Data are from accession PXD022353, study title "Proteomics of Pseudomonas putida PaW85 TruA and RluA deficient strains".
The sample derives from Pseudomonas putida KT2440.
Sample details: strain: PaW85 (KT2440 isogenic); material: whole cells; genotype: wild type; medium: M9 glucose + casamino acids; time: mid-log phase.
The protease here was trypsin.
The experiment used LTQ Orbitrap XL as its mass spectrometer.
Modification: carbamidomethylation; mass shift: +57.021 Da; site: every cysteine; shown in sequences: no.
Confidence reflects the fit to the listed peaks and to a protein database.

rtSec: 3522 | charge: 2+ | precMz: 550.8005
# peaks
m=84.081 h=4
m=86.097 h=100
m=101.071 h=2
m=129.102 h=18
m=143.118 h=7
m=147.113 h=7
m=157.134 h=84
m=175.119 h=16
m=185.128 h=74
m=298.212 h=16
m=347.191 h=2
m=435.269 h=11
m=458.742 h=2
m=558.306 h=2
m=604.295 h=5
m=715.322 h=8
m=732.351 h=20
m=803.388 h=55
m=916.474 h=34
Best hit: ALLAQQEAEK - 75%; else ALIAQQEAEK - 25%
Neutral mass: 1099.586 Da
Annotated peaks, assuming the first:
84.081 imm. K-NH3
86.097 imm. L/I
101.071 imm. Q
129.102 y1-H2O
147.113 y1
157.134 a2
185.128 b2
298.212 b3
347.191 y3
458.742 y8^2+
604.295 y5
715.322 y6-NH3
732.351 y6
803.388 y7
916.474 y8